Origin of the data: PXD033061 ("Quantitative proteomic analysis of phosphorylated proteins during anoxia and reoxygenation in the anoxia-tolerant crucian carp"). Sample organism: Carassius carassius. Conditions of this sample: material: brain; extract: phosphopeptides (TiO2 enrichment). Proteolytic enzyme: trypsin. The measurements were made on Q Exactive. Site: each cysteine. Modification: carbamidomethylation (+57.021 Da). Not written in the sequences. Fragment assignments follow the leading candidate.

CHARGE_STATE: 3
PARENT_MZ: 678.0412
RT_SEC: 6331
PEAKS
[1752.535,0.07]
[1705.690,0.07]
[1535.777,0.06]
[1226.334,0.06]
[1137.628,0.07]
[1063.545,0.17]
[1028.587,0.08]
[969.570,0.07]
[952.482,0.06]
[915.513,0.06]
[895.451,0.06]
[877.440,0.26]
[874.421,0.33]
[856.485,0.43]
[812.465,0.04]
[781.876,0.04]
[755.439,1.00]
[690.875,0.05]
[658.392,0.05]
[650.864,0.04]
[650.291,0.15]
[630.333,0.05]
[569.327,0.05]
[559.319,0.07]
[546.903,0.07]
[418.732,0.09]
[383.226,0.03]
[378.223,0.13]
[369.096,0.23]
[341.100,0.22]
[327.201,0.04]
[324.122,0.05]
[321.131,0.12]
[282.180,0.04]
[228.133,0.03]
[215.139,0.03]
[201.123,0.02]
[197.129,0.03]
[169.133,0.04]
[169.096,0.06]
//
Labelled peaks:
y5: 559.319
y6 +V: 658.392
y7 +P: 755.439
y7++: 378.223
y8 +T: 856.485
y9 +I: 969.570
y11++ +PA: 569.327
b9: 895.451
b11 +PA: 1063.545
y4-NH3++: 228.133
b9-H2O: 877.440
internal PA: 169.096
internal PV-CO: 169.133
internal PV: 197.129
internal LS: 201.123
internal IT: 215.139
internal PAI: 282.180
internal PAIT: 383.226
Match: QPILSDGPSPAITPVSISPR
Match confidence: 90%
Alternatives: none in contention
Mods: none; Monoisotopic mass: 2031.1001 Da; Mass error: +0.8 ppm; Intensity explained: 56%; Precursor neutral mass: 2031.102 Da; Residues whose order the peaks leave open: Q1-S9, P10-A11, S16-R20